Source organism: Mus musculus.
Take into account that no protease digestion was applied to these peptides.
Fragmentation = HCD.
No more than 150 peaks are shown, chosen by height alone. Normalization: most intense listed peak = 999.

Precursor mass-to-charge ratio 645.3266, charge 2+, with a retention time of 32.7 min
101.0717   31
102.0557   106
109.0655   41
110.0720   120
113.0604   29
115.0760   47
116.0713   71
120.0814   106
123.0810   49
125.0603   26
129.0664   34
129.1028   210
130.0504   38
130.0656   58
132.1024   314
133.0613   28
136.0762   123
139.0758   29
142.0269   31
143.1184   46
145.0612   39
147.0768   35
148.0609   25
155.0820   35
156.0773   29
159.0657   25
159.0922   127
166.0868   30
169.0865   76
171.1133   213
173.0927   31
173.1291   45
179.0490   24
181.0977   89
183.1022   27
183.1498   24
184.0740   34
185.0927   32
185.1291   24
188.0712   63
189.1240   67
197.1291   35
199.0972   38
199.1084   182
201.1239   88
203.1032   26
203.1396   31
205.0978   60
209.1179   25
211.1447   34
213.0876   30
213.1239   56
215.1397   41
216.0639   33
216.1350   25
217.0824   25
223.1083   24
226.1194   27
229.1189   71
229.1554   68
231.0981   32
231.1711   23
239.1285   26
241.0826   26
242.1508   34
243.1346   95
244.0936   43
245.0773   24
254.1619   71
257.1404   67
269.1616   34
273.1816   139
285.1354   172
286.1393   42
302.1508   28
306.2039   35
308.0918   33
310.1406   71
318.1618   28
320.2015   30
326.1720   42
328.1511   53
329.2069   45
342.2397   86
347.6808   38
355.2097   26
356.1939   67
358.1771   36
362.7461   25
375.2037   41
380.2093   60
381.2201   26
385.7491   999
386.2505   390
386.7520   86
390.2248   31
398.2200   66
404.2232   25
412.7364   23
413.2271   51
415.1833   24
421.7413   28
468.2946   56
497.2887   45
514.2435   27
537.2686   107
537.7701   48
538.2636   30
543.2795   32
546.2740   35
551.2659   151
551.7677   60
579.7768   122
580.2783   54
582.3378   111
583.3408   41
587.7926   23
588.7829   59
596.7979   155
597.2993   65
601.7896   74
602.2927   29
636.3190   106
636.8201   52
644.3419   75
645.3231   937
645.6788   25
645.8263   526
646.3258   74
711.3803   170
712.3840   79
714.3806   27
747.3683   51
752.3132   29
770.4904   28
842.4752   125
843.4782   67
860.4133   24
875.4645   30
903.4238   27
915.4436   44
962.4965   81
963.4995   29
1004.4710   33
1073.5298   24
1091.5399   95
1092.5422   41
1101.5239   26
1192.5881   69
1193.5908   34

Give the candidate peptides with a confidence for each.
PTESKKDEWGL (confidence 0.99)

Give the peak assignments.
102.06: immonium E; 132.10: y1; 159.09: immonium W; 171.11: a2; 181.10: b2-18; 189.12: y2; 199.11: b2; 310.14: b3-18; 328.15: b3; 375.20: y3; 415.18: b4; 537.27: y9-18^2; 537.77: y9-18^2 isotope; 543.28: b5; 546.27: y9^2; 551.27: b9^2; 551.77: b9^2 isotope; 579.78: b10^2; 580.28: b10^2 isotope; 587.79: y10-18^2; 596.80: y10^2; 597.30: y10^2 isotope; 636.32: parent-18^2; 636.82: parent-18^2 isotope; 645.32: parent^2; 645.83: parent^2 isotope; 646.33: parent^2 2nd isotope; 747.37: y6; 875.46: y7; 915.44: b8; 962.50: y8; 963.50: y8 isotope; 1073.53: y9-18; 1091.54: y9; 1092.54: y9 isotope; 1101.52: b9; 1192.59: y10; 1193.59: y10 isotope

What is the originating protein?
Microtubule-associated protein 2 (Map2, P20357), residues 268 to 278.

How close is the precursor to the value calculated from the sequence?
m/z calculated: 645.3222. Resulting error: +6.8 ppm.

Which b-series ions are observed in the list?
b2, b3, b4, b5, b8, b9 and b10.